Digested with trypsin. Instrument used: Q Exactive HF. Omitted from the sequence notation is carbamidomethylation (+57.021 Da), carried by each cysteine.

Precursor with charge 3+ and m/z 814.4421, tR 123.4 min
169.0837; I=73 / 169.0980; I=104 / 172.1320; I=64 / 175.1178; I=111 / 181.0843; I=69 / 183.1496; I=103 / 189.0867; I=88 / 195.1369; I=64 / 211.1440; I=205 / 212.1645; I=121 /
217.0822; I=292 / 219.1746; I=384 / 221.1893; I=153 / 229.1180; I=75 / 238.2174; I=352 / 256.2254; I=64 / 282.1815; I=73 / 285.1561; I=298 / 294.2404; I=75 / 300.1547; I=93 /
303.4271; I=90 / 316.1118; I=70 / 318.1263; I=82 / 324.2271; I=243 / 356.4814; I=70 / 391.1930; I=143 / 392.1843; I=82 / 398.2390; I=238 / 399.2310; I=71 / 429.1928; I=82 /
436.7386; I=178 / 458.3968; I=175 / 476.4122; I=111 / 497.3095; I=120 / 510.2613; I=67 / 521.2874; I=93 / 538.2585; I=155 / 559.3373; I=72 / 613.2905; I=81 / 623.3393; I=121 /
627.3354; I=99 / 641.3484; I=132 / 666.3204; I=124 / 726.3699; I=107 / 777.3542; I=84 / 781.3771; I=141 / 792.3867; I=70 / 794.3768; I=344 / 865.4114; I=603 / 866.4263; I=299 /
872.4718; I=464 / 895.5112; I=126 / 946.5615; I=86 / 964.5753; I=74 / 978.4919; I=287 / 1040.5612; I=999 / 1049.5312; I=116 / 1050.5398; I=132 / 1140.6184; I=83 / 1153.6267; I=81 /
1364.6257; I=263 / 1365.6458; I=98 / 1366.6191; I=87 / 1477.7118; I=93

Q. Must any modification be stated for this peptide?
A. Modifications to report: none.

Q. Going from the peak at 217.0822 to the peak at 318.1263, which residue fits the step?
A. The separation is 101.0441, consistent with threonine (T) at residue mass 101.0477.

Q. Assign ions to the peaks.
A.
mz,ion
175.1178,y(1)
189.0867,a(2)
217.0822,b(2)
300.1547,int. IGE
316.1118,int. GEE
318.1263,b(3)
324.2271,int. PIL
391.1930,y(3)
429.1928,int. IGEE
510.2613,b(5)-H2O
538.2585,y(4)
623.3393,b(6)-H2O
641.3484,b(6)
666.3204,y(5)
777.3542,y(6)-NH3
794.3768,y(6)
865.4114,y(7)
946.5615,b(9)-H2O
964.5753,b(9)
978.4919,y(8)
1049.5312,y(9)
1050.5398,y(9) isotope
1364.6257,y(12)
1477.7118,y(13)

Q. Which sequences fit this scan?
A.
  SETPILPIIIGEEALAQQFSER (confidence 0.90)

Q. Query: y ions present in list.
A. y1, y3, y4, y5, y6, y7, y8, y9, y12 and y13.

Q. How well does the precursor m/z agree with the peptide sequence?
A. That is an error of +8.0 ppm, since the calculated m/z is 814.4356.

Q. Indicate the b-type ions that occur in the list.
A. b2, b3, b6 and b9.